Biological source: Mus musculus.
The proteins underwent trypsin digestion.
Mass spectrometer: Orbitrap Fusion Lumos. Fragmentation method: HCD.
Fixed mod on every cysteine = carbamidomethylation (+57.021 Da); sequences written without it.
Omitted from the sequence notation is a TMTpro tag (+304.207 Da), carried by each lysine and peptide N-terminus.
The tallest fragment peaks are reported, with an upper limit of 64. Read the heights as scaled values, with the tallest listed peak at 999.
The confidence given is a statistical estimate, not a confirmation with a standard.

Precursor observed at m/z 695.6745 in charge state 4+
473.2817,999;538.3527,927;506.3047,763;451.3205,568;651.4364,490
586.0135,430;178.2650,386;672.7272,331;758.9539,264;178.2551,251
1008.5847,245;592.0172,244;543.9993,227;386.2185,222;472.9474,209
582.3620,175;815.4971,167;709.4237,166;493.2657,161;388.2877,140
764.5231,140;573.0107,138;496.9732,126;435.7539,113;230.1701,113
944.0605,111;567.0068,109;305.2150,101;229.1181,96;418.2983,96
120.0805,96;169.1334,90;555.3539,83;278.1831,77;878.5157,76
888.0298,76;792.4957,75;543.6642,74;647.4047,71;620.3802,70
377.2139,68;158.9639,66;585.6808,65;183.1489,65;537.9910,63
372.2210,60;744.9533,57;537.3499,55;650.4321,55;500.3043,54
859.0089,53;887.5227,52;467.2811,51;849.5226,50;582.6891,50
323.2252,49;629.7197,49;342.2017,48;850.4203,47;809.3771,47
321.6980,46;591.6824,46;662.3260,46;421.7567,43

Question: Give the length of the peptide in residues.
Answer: The peptide is 17 residues long.

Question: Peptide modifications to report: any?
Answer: No.

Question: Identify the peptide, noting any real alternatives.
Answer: LHSEVDKVLSGLEILSK, 0.99

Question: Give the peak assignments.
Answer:
EV internal 229.1181
b2++ 278.1831
intact tag 305.2150
b3++ 321.6980
b4-H2O++ 377.2139
b4++ 386.2185
b1 418.2983
b5++ 435.7539
y1 451.3205
b7+++ 473.2817
b6++ 493.2657
b8+++ 506.3047
b2-H2O 537.3499
y2 538.3527
b9+++ 543.9993
b2 555.3539
b10+++ 573.0107
b11+++ 592.0172
VDK internal 647.4047
y3 651.4364
b13+++ 672.7272
b7++ 709.4237
b8++ 758.9539
y4 764.5231
b9++ 815.4971
b10++ 859.0089
b11-H2O++ 878.5157
b11++ 887.5227
b11++ isotope 888.0298
b12++ 944.0605
b13++ 1008.5847

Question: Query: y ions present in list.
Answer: y1, y2, y3 and y4.

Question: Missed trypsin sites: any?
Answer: Yes: after K7 (1 in all).

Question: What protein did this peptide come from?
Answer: Phosphatidylinositol 3,4,5-trisphosphate 5-phosphatase 2 (Inppl1, Q6P549), residues 218 to 234.